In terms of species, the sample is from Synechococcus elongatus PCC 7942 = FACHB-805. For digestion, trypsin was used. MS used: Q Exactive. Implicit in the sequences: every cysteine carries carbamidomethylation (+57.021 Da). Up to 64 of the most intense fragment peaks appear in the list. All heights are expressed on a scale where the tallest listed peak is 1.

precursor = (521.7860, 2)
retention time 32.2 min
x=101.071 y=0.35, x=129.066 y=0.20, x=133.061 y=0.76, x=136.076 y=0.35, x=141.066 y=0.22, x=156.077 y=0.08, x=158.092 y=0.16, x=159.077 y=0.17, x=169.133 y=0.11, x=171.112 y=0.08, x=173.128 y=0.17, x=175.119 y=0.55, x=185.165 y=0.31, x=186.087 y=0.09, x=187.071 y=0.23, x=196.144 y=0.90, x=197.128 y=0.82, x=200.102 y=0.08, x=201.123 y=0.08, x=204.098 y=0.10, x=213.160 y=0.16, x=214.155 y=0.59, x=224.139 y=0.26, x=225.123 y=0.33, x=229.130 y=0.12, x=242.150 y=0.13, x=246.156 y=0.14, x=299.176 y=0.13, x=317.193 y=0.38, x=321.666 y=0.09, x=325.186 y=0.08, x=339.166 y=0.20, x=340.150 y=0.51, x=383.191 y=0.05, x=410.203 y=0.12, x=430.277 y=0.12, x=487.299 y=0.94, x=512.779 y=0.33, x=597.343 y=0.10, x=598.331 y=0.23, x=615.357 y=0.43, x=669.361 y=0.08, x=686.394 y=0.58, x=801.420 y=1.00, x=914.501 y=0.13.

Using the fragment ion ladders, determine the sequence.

Precursor at m/z 521.7860 and 2+, hence neutral mass 1041.557 Da.

y series | from C-terminus | start H2O + H+ (19.018):
y1 175.119: +156.101 = R
y2 246.156: +71.037 = A
y3 317.193: +71.037 = A
y4 430.277: +113.084 = L/I
y5 487.299: +57.022 = G
y6 615.357: +128.058 = Q
y7 686.394: +71.037 = A
y8 801.420: +115.026 = D
y9 914.501: +113.081 = L/I
Whole peptide (MH+) minus the last y ion: 128.06 = Q

The peptide matched here is QLDAQGLAAR; its mass is calculated as 1041.557 Da. The steps do not tell L from I, so the letters chosen there are not shown by the ladders.

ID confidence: almost certain
Fragment matches: a1 (101.071); y1-NH3 (158.092); internal-DA-CO (159.077); internal-GL (171.112); y1 (175.119); internal-QG (186.087); internal-DA (187.071); internal-AQ (200.102); a2 (214.155); b2-H2O (224.139); b2-NH3 (225.123); y2-NH3 (229.130); b2 (242.150); y2 (246.156); y3 (317.193); b3-H2O (339.166); b3-NH3 (340.150); b4-H2O (410.203); y4 (430.277); y5 (487.299); p-H2O++ (512.779); y6-NH3 (598.331); y6 (615.357); y7-NH3 (669.361); y7 (686.394); y8 (801.420); y9 (914.501)